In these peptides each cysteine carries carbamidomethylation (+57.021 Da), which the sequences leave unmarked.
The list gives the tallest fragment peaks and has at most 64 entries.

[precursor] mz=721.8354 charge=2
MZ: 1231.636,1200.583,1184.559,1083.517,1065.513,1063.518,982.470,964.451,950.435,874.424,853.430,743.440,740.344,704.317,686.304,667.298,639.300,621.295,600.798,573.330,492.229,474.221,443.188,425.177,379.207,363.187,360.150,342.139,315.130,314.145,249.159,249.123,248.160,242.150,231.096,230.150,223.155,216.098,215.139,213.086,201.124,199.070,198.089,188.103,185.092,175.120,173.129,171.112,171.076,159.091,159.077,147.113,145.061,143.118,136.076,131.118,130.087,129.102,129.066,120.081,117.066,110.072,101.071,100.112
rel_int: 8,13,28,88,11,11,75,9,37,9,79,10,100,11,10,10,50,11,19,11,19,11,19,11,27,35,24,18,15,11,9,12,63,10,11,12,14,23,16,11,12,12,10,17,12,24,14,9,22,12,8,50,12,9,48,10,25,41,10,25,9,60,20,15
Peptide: GSNTTEITFEDTK
Est. probability: 0.99
Mods: none
Calculated monoisotopic mass: 1441.6573 Da
Precursor error: -0.7 ppm
Bonds covered: 11 of 12
Protein match: Complex I assembly factor ACAD9, mitochondrial (acad9, Q1ED16)
Position in protein: 277-289
Taxon: Danio rerio
Measured neutral mass: 1441.656 Da
Stretches of unproven order: G1-S2
What each peak is:
y_1: 147.113
y_2: 248.160
y_3: 363.187
y_4: 492.229
y_5: 639.300
y_6: 740.344
y_7: 853.430
y_8: 982.470
y_9: 1083.517
y_10: 1184.559
b_2: 145.061
b_4: 360.150
y_1-H2O: 129.102
y_1-NH3: 130.087
y_2-H2O: 230.150
y_4-H2O: 474.221
y_8-H2O: 964.451
y_9-H2O: 1065.513
b_4-H2O: 342.139
b_5-H2O: 443.188
b_7-NH3: 686.304
a_2: 117.066
int. NT-CO: 188.103
int. NT-H2O: 198.089
int. TE-H2O: 213.086
int. IT: 215.139
int. NT: 216.098
int. TE: 231.096
int. TF: 249.123
F immonium: 120.081

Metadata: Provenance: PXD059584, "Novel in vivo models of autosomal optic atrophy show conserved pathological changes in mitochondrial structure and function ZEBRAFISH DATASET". The sample derives from Danio rerio. Sample conditions: material: larval heads. The peptides result from digestion with trypsin. Which instrument? Q Exactive. The peak lists were processed by MaxQuant, which moves fragments of known charge to their 1+ m/z.